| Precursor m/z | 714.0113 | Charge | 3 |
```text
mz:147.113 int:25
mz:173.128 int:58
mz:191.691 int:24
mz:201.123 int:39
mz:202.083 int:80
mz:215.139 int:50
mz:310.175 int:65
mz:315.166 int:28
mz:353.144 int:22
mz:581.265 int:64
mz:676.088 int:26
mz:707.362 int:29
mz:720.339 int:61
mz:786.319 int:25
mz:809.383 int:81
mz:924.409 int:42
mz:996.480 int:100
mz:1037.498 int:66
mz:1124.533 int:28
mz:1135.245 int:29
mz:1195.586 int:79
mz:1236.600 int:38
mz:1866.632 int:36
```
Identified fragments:
147.113	y_1 +K
310.175	y_2 +Y
720.339	y_6
996.480	y_8 +YI
1124.533	y_9 +Q
1195.586	y_10 +A
202.083	b_2 +NS
315.166	b_3 +I
173.128	int. SI-CO
201.123	int. SI
215.139	int. IT
Top candidate: NSIATSEELAQYITHGDYK
Conf.: strong, 90%
Mods: none; Calculated monoisotopic mass: 2139.0120 Da; Precursor mass error: +0.0 ppm; Bonds covered: 8 of 18; Protein match: Uncharacterized protein (Fjoh_3506, A5FE46); Taxon: Flavobacterium johnsoniae; Stretches of unproven order: N1-S2, A4-L9, Y12-I13, T14-D17

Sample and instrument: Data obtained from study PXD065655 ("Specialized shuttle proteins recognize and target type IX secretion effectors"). The sample was obtained from Flavobacterium johnsoniae. Recorded for this sample: strain: CJ1827 (streptomycin-resistant derivative of ATCC 17061); material: cell lysate; medium: Casitone Yeast Extract (CYE); extract: anti-GFP co-immunoprecipitation after DSSO cross-linking. The digest was prepared with trypsin. MS used: Q Exactive Plus. Note that fragments of known charge are reported as if singly charged.